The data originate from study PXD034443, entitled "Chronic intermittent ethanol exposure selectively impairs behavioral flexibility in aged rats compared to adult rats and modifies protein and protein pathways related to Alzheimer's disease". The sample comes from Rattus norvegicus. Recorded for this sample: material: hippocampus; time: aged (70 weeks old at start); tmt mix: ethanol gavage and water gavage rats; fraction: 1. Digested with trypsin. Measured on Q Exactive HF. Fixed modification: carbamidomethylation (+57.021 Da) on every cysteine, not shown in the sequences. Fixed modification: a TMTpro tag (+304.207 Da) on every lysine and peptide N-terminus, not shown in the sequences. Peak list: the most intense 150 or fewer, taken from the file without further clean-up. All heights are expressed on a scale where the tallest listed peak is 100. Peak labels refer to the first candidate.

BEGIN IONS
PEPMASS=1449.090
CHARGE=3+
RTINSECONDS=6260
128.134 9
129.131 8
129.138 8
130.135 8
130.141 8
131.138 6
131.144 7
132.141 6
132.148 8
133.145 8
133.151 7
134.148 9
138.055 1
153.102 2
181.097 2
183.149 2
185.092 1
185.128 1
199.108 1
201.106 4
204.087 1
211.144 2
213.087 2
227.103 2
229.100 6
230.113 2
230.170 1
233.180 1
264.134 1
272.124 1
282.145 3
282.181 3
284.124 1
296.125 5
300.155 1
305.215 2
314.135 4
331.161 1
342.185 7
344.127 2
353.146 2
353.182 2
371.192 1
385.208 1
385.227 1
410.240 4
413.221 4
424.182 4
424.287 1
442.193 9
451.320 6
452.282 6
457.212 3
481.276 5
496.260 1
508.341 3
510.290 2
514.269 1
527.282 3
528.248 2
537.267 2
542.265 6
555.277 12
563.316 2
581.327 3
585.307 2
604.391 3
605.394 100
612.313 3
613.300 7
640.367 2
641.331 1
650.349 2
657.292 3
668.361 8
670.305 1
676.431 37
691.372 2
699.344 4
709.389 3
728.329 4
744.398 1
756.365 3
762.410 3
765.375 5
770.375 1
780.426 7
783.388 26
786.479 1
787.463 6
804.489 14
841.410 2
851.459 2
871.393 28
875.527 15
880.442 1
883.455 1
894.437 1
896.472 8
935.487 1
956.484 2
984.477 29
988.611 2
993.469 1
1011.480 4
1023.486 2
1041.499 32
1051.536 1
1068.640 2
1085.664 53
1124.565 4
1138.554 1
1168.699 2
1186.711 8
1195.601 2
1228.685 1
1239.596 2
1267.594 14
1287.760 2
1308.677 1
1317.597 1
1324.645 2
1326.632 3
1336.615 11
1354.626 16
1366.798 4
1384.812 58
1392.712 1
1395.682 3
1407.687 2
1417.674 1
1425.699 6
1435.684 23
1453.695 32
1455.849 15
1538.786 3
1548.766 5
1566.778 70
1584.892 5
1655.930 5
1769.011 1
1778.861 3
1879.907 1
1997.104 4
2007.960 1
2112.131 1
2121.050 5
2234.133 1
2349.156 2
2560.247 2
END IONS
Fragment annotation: tag reporter = 128.134, tag reporter = 129.131, tag reporter = 129.138, tag reporter = 130.135, tag reporter = 130.141, tag reporter = 131.138, tag reporter = 131.144, tag reporter = 132.141, tag reporter = 132.148, tag reporter = 133.145, tag reporter = 133.151, tag reporter = 134.148, int. PT-H2O = 181.097, int. LP-CO = 183.149, int. PD-CO = 185.092, int. LA = 185.128, int. PT = 199.108, int. PM-CO = 201.106, int. LP = 211.144, int. PD = 213.087, int. PE = 227.103, int. PM = 229.100, int. TQ = 230.113, int. AEA = 272.124, int. PTT-H2O = 282.145, int. PLA = 282.181, int. GPE = 284.124, int. PES-H2O = 296.125, int. PTT = 300.155, cleaved tag = 305.215, int. PES = 314.135, int. PML = 342.185, int. DPM = 344.127, int. APTT = 371.192, int. LAEA = 385.208, int. PLAQ = 410.240, int. PMLA = 413.221, a1 = 424.287, int. PDTQ = 442.193, y1 = 451.320, b1 = 452.282, int. LDPM = 457.212, int. PLAQA = 481.276, y2 = 508.341, int. PTTPL = 510.290, int. PMLAE = 542.265, int. PDTQL = 555.277, int. PTTPLA = 581.327, y3 = 605.394, b2 = 612.313, int. PMLAEA = 613.300, int. PDTQLL = 668.361, y4 = 676.431, b3 = 699.344, b4 = 756.365, y5-NH3 = 787.463, y5 = 804.489, b5 = 871.393, y6 = 875.527, a6 = 956.484, b6 = 984.477, y7 = 988.611, b7-H2O = 1023.486, b7 = 1041.499, y8-NH3 = 1068.640, y8 = 1085.664, b8 = 1138.554, y9-H2O = 1168.699, y9 = 1186.711, a9 = 1239.596, b9 = 1267.594, y10 = 1287.760, a10 = 1326.632, b10-H2O = 1336.615, b10 = 1354.626, y11-H2O = 1366.798, y11 = 1384.812, a11 = 1425.699, b11-H2O = 1435.684, b11 = 1453.695, y12 = 1455.849, a12 = 1538.786, b12-H2O = 1548.766, b12 = 1566.778, y13 = 1584.892, y14 = 1655.930, y15 = 1769.011, b14 = 1778.861, b15 = 1879.907, y17 = 1997.104, b16 = 2007.960, y18 = 2112.131, b17 = 2121.050, b18 = 2234.133, b19 = 2349.156, b21-NH3 = 2560.247
Candidates, best first:
- FCSGDLGPESVLPDTQLLDPMLAEAPTTPLAQAPGK (99%)
Modified residues: only the fixed ones
Backbone bonds with an ion: 33 of 35
From protein: Long-chain fatty acid transport protein 1 (Slc27a1, P97849)
Position in protein: 203-238
Organism: Rattus norvegicus
Order taken from the database: P13-D14, P20-M21